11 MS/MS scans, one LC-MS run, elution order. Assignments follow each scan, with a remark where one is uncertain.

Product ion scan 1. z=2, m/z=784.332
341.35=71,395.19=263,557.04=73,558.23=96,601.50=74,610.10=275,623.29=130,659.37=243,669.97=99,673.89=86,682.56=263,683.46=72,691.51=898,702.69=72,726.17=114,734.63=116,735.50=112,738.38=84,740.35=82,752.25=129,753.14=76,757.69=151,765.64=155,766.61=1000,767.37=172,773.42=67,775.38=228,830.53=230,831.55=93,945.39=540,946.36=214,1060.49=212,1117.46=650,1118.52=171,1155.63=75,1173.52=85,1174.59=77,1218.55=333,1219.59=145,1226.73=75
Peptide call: VSYTGDN[+0.9840]GNTYTM[+15.9949]K
Confidence in the match: confident
Runners-up: none found
Chemical formula: C65H98N16O27S
Cleavages seen: 10 of 13
From protein: Putative cell wall binding repeat-containing protein (SAMN02745229_04032, A0A1M6G673)
Protein's organism: Butyrivibrio fibrisolvens
Labelled peaks:
341.35=71 "?",395.19=263 "y3+",557.04=73 "?",558.23=96 "y4+",601.50=74 "?",610.10=275 "y11++",623.29=130 "b6+",659.37=243 "y5+",669.97=99 "?",673.89=86 "?",682.56=263 "?",683.46=72 "?",691.51=898 "y12++",702.69=72 "?",726.17=114 "?",734.63=116 "?",735.50=112 "?",738.38=84 "b7+",740.35=82 "?",752.25=129 "?",753.14=76 "?",757.69=151 "?",765.64=155 "?",766.61=1000 "?",767.37=172 "?",773.42=67 "y6+",775.38=228 "precursor-H2O++",830.53=230 "y7+",831.55=93 "y7+ M+1",945.39=540 "y8+",946.36=214 "y8+ M+1",1060.49=212 "y9+",1117.46=650 "y10+",1118.52=171 "y10+ M+1",1155.63=75 "b11-H2O+",1173.52=85 "b11+",1174.59=77 "b11+ M+1",1218.55=333 "y11+",1219.59=145 "y11+ M+1",1226.73=75 "?"

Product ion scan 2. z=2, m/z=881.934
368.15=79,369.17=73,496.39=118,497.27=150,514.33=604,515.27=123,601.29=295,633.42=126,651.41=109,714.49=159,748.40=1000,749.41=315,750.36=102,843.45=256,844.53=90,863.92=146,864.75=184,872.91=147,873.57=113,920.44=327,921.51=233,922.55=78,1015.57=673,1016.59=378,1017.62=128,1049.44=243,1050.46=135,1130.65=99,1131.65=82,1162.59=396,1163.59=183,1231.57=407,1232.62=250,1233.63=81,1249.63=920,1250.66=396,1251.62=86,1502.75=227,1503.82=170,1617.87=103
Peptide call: VFTREN[+0.9840]GDELSPGVNK
Confidence in the match: probable
Runners-up: none found
Chemical formula: C75H119N21O28
Cleavages seen: 7 of 15
From protein: DNA-directed RNA polymerase subunit beta (rpoB, A0A1M5ZRY5)
Protein's organism: Butyrivibrio fibrisolvens
Labelled peaks:
368.15=79 "?",369.17=73 "?",496.39=118 "y5-H2O+",497.27=150 "y5-NH3+",514.33=604 "y5+",515.27=123 "y5+ M+1",601.29=295 "y6+",633.42=126 "b5+",651.41=109 "?",714.49=159 "y7+",748.40=1000 "b6+",749.41=315 "b6+ M+1",750.36=102 "?",843.45=256 "y8+",844.53=90 "y8+ M+1",863.92=146 "?",864.75=184 "?",872.91=147 "precursor-H2O++",873.57=113 "?",920.44=327 "b8+",921.51=233 "b8+ M+1",922.55=78 "?",1015.57=673 "y10+",1016.59=378 "y10+ M+1",1017.62=128 "?",1049.44=243 "b9+",1050.46=135 "b9+ M+1",1130.65=99 "y11+",1131.65=82 "y11+ M+1",1162.59=396 "b10+",1163.59=183 "b10+ M+1",1231.57=407 "b11-H2O+",1232.62=250 "?",1233.63=81 "?",1249.63=920 "b11+",1250.66=396 "b11+ M+1",1251.62=86 "?",1502.75=227 "b14+",1503.82=170 "b14+ M+1",1617.87=103 "?"

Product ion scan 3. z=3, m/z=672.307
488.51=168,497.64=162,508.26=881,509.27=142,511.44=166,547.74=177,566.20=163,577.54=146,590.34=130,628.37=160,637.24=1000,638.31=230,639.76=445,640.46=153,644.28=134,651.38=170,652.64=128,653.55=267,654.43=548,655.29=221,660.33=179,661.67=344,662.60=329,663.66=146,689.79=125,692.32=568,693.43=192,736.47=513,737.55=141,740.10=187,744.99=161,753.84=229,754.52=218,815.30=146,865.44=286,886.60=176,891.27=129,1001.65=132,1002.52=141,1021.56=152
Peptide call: DKYEGVDLTQEVEGM[+15.9949]ER as its M+1 isotope
Confidence in the match: confident
Runners-up: none found
Chemical formula: C83H132N22O34S
Cleavages seen: 8 of 16
From protein: ABC-type glycerol-3-phosphate transport system, substrate-binding protein (SAMN02745229_03858, A0A1M6F6Y6)
Protein's organism: Butyrivibrio fibrisolvens
Labelled peaks:
488.51=168 "?",497.64=162 "?",508.26=881 "y4+",509.27=142 "y4+ M+1",511.44=166 "b9++",547.74=177 "y9++",566.20=163 "?",577.54=146 "?",590.34=130 "?",628.37=160 "?",637.24=1000 "y5+",638.31=230 "y5+ M+1",639.76=445 "b11++",640.46=153 "?",644.28=134 "?",651.38=170 "?",652.64=128 "?",653.55=267 "?",654.43=548 "?",655.29=221 "?",660.33=179 "?",661.67=344 "y11++",662.60=329 "?",663.66=146 "?",689.79=125 "?",692.32=568 "b6+",693.43=192 "b6+ M+1",736.47=513 "y6+",737.55=141 "y6+ M+1",740.10=187 "y13++",744.99=161 "b13-H2O++",753.84=229 "b13++",754.52=218 "?",815.30=146 "?",865.44=286 "y7+",886.60=176 "?",891.27=129 "?",1001.65=132 "?",1002.52=141 "?",1021.56=152 "b9+"

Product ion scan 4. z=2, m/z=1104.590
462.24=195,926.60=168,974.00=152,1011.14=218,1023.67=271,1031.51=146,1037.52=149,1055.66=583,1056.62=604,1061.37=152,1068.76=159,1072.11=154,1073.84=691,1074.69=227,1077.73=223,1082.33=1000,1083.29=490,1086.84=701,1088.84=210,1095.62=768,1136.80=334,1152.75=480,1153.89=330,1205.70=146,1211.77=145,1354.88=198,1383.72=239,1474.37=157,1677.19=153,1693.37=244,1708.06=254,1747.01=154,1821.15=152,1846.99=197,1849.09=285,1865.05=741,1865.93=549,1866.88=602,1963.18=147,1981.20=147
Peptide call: RADGTPLIVNDEVAIQAAPTR as its M+1 isotope
Confidence in the match: probable
Runners-up: none found
Chemical formula: C94H159N29O32
Cleavages seen: 5 of 20
From protein: Listeria/Bacterioides repeat-containing protein (SAMN02745229_03511, A0A1M6DFM6)
Protein's organism: Butyrivibrio fibrisolvens
Labelled peaks:
462.24=195 "?",926.60=168 "y9+",974.00=152 "?",1011.14=218 "?",1023.67=271 "?",1031.51=146 "?",1037.52=149 "b10+",1055.66=583 "y10+",1056.62=604 "?",1061.37=152 "?",1068.76=159 "?",1072.11=154 "?",1073.84=691 "?",1074.69=227 "?",1077.73=223 "?",1082.33=1000 "?",1083.29=490 "?",1086.84=701 "?",1088.84=210 "?",1095.62=768 "?",1136.80=334 "?",1152.75=480 "b11+",1153.89=330 "b11+ M+1",1205.70=146 "?",1211.77=145 "?",1354.88=198 "?",1383.72=239 "y13+",1474.37=157 "?",1677.19=153 "?",1693.37=244 "?",1708.06=254 "?",1747.01=154 "b17-NH3+",1821.15=152 "?",1846.99=197 "y18-H2O+",1849.09=285 "?",1865.05=741 "y18+",1865.93=549 "y18+ M+1",1866.88=602 "?",1963.18=147 "y19-NH3+",1981.20=147 "?"

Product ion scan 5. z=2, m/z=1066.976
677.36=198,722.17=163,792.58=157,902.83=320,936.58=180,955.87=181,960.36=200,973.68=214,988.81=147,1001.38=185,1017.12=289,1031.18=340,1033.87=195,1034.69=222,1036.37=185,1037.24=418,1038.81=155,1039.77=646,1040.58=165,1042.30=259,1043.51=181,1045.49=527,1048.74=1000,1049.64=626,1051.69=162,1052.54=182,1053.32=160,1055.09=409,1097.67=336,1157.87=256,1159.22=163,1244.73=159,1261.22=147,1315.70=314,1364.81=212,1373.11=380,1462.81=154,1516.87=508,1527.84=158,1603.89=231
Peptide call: VNTDVSGTNFSDFAASEDGAK as its M+1 isotope
Confidence in the match: likely
Runners-up: none found
Labelled peaks:
677.36=198 "y7+",722.17=163 "?",792.58=157 "?",902.83=320 "?",936.58=180 "?",955.87=181 "?",960.36=200 "y19++",973.68=214 "?",988.81=147 "?",1001.38=185 "?",1017.12=289 "y20++",1031.18=340 "?",1033.87=195 "?",1034.69=222 "?",1036.37=185 "?",1037.24=418 "?",1038.81=155 "?",1039.77=646 "?",1040.58=165 "?",1042.30=259 "?",1043.51=181 "?",1045.49=527 "?",1048.74=1000 "?",1049.64=626 "?",1051.69=162 "?",1052.54=182 "?",1053.32=160 "?",1055.09=409 "?",1097.67=336 "y11+",1157.87=256 "?",1159.22=163 "?",1244.73=159 "y12+",1261.22=147 "?",1315.70=314 "?",1364.81=212 "?",1373.11=380 "?",1462.81=154 "?",1516.87=508 "y15+",1527.84=158 "?",1603.89=231 "y16+"

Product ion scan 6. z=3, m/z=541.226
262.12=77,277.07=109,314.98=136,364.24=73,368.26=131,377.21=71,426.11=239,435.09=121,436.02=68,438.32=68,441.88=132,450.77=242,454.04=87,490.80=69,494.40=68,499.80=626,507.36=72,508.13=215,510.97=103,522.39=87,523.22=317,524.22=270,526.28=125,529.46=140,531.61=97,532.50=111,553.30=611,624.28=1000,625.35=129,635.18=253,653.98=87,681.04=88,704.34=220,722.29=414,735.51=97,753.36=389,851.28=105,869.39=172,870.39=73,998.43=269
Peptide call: NFEDESFEAN[+0.9840]GFSK
Confidence in the match: confident
Runners-up: none found
Chemical formula: C71H96N16O28
Cleavages seen: 7 of 13
From protein: DNA-directed RNA polymerase subunit beta (rpoB, A0A1M5ZRY5)
Protein's organism: Butyrivibrio fibrisolvens
Labelled peaks:
262.12=77 "b2+",277.07=109 "y5++",314.98=136 "?",364.24=73 "y3-NH3+",368.26=131 "y7-H2O++",377.21=71 "y7++",426.11=239 "?",435.09=121 "b7++",436.02=68 "?",438.32=68 "y4+",441.88=132 "y8-H2O++",450.77=242 "y8++",454.04=87 "?",490.80=69 "b8-H2O++",494.40=68 "y9++",499.80=626 "b8++",507.36=72 "?",508.13=215 "?",510.97=103 "?",522.39=87 "?",523.22=317 "?",524.22=270 "?",526.28=125 "b9-H2O++",529.46=140 "?",531.61=97 "?",532.50=111 "?",553.30=611 "y5+",624.28=1000 "y6+",625.35=129 "y6+ M+1",635.18=253 "b5+",653.98=87 "?",681.04=88 "y12++",704.34=220 "b6-H2O+",722.29=414 "b6+",735.51=97 "?",753.36=389 "y7+",851.28=105 "?",869.39=172 "b7+",870.39=73 "b7+ M+1",998.43=269 "b8+"

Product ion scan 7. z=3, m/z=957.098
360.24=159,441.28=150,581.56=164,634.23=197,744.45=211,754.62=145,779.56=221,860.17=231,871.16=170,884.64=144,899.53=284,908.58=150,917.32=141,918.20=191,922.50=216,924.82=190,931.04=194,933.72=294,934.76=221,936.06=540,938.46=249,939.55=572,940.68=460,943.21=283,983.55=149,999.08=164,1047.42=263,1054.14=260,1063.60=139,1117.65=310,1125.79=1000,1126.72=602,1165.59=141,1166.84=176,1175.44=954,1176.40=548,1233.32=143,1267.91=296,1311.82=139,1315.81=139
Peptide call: GDM[+15.9949]SLVGTRPPTEAEFEQYNEYYR as its M+1 isotope
Confidence in the match: possible
Runners-up: none found
Labelled peaks:
360.24=159 "?",441.28=150 "?",581.56=164 "?",634.23=197 "?",744.45=211 "y5+",754.62=145 "?",779.56=221 "b15++",860.17=231 "?",871.16=170 "?",884.64=144 "?",899.53=284 "y22+++",908.58=150 "b17-H2O++",917.32=141 "b17++",918.20=191 "?",922.50=216 "?",924.82=190 "?",931.04=194 "?",933.72=294 "?",934.76=221 "?",936.06=540 "?",938.46=249 "?",939.55=572 "?",940.68=460 "?",943.21=283 "?",983.55=149 "?",999.08=164 "?",1047.42=263 "?",1054.14=260 "b19-H2O++",1063.60=139 "?",1117.65=310 "?",1125.79=1000 "y18++",1126.72=602 "?",1165.59=141 "?",1166.84=176 "?",1175.44=954 "y19++",1176.40=548 "?",1233.32=143 "?",1267.91=296 "?",1311.82=139 "?",1315.81=139 "?"

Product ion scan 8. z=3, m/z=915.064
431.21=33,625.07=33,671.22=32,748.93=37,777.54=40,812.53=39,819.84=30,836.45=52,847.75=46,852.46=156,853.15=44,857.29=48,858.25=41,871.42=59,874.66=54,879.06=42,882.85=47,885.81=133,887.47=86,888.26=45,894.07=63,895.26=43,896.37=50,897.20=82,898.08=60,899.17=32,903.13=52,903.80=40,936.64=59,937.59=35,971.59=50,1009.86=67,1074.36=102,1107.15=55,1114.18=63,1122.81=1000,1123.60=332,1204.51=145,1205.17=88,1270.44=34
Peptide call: STM[+15.9949]YPEFTGN[+0.9840]NWGLEEDIDHGSAR
Confidence in the match: possible
Runners-up: STM[+15.9949]YPEFTGNN[+0.9840]WGLEEDIDHGSAR, unlikely; STM[+15.9949]YPEFTGNNWGLEEDIDHGSAR as its M+1 isotope, unlikely
From protein: Alpha-D-xyloside xylohydrolase (SAMN02745229_02850, A0A1M5ZZU1)
Protein's organism: Butyrivibrio fibrisolvens
Labelled peaks, assuming the first:
431.21=33 "?",625.07=33 "?",671.22=32 "?",748.93=37 "?",777.54=40 "?",812.53=39 "?",819.84=30 "?",836.45=52 "?",847.75=46 "?",852.46=156 "y8-H2O+ or y22+++",853.15=44 "?",857.29=48 "y15++",858.25=41 "?",871.42=59 "?",874.66=54 "?",879.06=42 "?",882.85=47 "?",885.81=133 "y16++",887.47=86 "?",888.26=45 "?",894.07=63 "?",895.26=43 "?",896.37=50 "?",897.20=82 "?",898.08=60 "?",899.17=32 "?",903.13=52 "?",903.80=40 "?",936.64=59 "y17++",937.59=35 "?",971.59=50 "?",1009.86=67 "y18++",1074.36=102 "y19++",1107.15=55 "?",1114.18=63 "?",1122.81=1000 "y20++",1123.60=332 "?",1204.51=145 "y21++",1205.17=88 "?",1270.44=34 "?"

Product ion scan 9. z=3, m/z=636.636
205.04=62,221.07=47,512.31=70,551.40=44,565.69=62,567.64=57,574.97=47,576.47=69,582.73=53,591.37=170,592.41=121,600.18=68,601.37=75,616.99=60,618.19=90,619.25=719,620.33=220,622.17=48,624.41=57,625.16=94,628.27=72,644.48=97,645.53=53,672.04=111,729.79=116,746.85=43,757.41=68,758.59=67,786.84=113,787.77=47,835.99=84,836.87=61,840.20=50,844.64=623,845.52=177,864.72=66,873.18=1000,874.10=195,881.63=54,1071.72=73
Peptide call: YGN[+0.9840]DDDRADQIGVDLLK
Confidence in the match: probable
Runners-up: YGNDDDRADQ[+0.9840]IGVDLLK, unlikely
Chemical formula: C80H126N22O32
Cleavages seen: 10 of 16
From protein: Formate acetyltransferase (SAMN02745229_02783, A0A1M5ZWD1)
Protein's organism: Butyrivibrio fibrisolvens
Labelled peaks, assuming the first:
205.04=62 "?",221.07=47 "b2+",512.31=70 "b9++",551.40=44 "?",565.69=62 "?",567.64=57 "?",574.97=47 "?",576.47=69 "?",582.73=53 "?",591.37=170 "?",592.41=121 "?",600.18=68 "?",601.37=75 "?",616.99=60 "?",618.19=90 "?",619.25=719 "?",620.33=220 "?",622.17=48 "?",624.41=57 "?",625.16=94 "?",628.27=72 "?",644.48=97 "y6+",645.53=53 "y6+ M+1",672.04=111 "y12++",729.79=116 "y13++",746.85=43 "?",757.41=68 "y7+",758.59=67 "?",786.84=113 "y14++",787.77=47 "?",835.99=84 "?",836.87=61 "?",840.20=50 "?",844.64=623 "y15++",845.52=177 "?",864.72=66 "?",873.18=1000 "y16++",874.10=195 "?",881.63=54 "b16++",1071.72=73 "y10+"

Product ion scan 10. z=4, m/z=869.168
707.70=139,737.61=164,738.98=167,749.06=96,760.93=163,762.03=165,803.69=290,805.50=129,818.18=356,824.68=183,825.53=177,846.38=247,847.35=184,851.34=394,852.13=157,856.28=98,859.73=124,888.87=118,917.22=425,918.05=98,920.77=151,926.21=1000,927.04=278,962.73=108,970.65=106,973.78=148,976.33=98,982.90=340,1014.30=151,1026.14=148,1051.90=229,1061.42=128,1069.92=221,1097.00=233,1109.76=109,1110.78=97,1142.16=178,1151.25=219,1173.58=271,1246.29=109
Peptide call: SVTEGSN[+0.9840]GIDVIYSSLDTDTNITSTQTAVDGRR
Confidence in the match: unlikely
Runners-up: SVTEGSNGIDVIYSSLDTDTN[+0.9840]ITSTQTAVDGRR, unlikely; SVTEGSNGIDVIYSSLDTDTNITSTQ[+0.9840]TAVDGRR, unlikely
Labelled peaks, assuming the first:
707.70=139 "?",737.61=164 "?",738.98=167 "?",749.06=96 "?",760.93=163 "?",762.03=165 "?",803.69=290 "?",805.50=129 "?",818.18=356 "y15++",824.68=183 "?",825.53=177 "?",846.38=247 "b9+",847.35=184 "?",851.34=394 "?",852.13=157 "?",856.28=98 "?",859.73=124 "?",888.87=118 "?",917.22=425 "?",918.05=98 "?",920.77=151 "b18++",926.21=1000 "y17++",927.04=278 "?",962.73=108 "?",970.65=106 "?",973.78=148 "?",976.33=98 "?",982.90=340 "y18++",1014.30=151 "?",1026.14=148 "y19++",1051.90=229 "?",1061.42=128 "?",1069.92=221 "?",1097.00=233 "?",1109.76=109 "?",1110.78=97 "?",1142.16=178 "b22++ or y21-H2O++",1151.25=219 "y21++",1173.58=271 "b12+",1246.29=109 "?"

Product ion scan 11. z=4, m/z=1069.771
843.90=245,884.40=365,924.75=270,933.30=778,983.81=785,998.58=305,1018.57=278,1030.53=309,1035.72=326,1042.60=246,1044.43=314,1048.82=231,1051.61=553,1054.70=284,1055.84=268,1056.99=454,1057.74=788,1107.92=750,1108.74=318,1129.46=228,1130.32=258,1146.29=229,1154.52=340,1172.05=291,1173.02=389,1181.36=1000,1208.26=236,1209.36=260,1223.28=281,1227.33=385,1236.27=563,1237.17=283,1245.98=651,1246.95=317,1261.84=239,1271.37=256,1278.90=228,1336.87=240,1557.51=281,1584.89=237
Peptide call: ISSYGEEGFTGELDVTVEFTFTDNNELVIEYLATTNKK as its M+2 isotope
Confidence in the match: possible
Runners-up: none found
Labelled peaks:
843.90=245 "?",884.40=365 "?",924.75=270 "?",933.30=778 "?",983.81=785 "y17++",998.58=305 "?",1018.57=278 "?",1030.53=309 "?",1035.72=326 "?",1042.60=246 "?",1044.43=314 "?",1048.82=231 "?",1051.61=553 "?",1054.70=284 "?",1055.84=268 "?",1056.99=454 "?",1057.74=788 "?",1107.92=750 "y19++",1108.74=318 "?",1129.46=228 "?",1130.32=258 "?",1146.29=229 "b21-H2O++",1154.52=340 "?",1172.05=291 "?",1173.02=389 "?",1181.36=1000 "y20++",1208.26=236 "?",1209.36=260 "?",1223.28=281 "?",1227.33=385 "?",1236.27=563 "?",1237.17=283 "?",1245.98=651 "y21++",1246.95=317 "?",1261.84=239 "y11-H2O+",1271.37=256 "?",1278.90=228 "?",1336.87=240 "y23-H2O++",1557.51=281 "?",1584.89=237 "b15+"

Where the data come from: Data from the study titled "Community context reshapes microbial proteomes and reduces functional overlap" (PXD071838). Seven gut bacterial species were grown in YCFA medium with wheat straw fiber or fructose as single cultures, pairwise cultures and four-member consortia to test how community partners reshape each species' proteome. Cell pellets and culture supernatants were profiled by GeLC-MS/MS or fractionated shotgun proteomics. Digestion protease: trypsin. These are CID spectra. Expect fragment mass errors of up to 0.5 m/z.